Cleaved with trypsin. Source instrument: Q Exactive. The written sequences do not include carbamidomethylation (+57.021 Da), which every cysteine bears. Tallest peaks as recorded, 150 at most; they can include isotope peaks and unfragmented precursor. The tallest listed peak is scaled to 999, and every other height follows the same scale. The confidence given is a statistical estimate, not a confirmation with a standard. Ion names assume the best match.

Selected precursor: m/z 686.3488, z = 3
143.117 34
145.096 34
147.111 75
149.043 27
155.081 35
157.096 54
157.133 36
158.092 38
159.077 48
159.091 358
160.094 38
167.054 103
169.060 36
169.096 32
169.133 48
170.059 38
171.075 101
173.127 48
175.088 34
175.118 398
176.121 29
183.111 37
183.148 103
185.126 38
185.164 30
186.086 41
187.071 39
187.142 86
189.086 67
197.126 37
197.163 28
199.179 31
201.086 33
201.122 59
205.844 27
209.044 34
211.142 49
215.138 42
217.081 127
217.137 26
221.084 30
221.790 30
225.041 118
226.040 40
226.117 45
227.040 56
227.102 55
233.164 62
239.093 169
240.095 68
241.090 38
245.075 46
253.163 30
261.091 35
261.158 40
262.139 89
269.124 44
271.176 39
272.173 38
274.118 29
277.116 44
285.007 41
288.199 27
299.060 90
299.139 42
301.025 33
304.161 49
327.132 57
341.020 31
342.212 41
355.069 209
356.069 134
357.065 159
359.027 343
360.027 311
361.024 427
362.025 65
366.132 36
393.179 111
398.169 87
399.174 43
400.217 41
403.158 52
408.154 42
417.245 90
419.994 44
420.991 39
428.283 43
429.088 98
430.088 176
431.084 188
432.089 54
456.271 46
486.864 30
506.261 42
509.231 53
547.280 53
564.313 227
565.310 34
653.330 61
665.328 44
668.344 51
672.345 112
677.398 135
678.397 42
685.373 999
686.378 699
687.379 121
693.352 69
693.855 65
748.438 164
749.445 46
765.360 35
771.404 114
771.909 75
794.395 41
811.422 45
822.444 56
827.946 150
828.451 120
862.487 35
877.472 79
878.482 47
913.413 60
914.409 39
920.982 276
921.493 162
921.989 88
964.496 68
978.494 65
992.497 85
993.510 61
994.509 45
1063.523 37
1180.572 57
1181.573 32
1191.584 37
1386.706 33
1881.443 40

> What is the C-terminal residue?
Arginine [R].

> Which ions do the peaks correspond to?
175.118 → y(1) +R
304.161 → y(2) +E
417.245 → y(3) +L
564.313 → y(4) +F
677.398 → y(5) +L
748.438 → y(6) +A
877.472 → y(7) +E
992.497 → y(8) +D
1063.523 → y(9) +A
1191.584 → y(11) +GA
693.352 → y(13)^2+ +PP
771.404 → y(14)^2+ +R
827.946 → y(15)^2+ +L
920.982 → y(16)^2+ +W
978.494 → y(17)^2+ +D
217.081 → b(2) +TD
403.158 → b(3) +W
672.345 → b(5) +LR
1180.572 → b(11)
158.092 → y(1)-NH3
400.217 → y(3)-NH3
547.280 → y(4)-NH3
189.086 → a(2)
226.117 → internal-PGA
456.271 → internal-WLR
509.231 → internal-PPGAAD
159.091 → imm(W)
160.094 → imm(W) isotope
176.121 → y(1) isotope
678.397 → y(5) isotope
693.855 → y(13)^2+ isotope
749.445 → y(6) isotope
771.909 → y(14)^2+ isotope
828.451 → y(15)^2+ isotope
878.482 → y(7) isotope
993.510 → y(8) isotope
994.509 → y(8) 2nd isotope
1181.573 → b(11) isotope

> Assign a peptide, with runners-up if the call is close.
1. TDWLRPPGAADEALFLER (very high, 99%)

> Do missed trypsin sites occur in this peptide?
Count: 0.

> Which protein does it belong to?
Ferredoxin-type protein NapG (napG, A0A0K2GGD4), residues 44 to 61.

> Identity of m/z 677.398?
The ion at m/z 677.398 is y(5), corresponding to the last 5 residues (LFLER), charge 1+.

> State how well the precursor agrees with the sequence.
The calculated m/z is 686.3532, so the error is -6.4 ppm.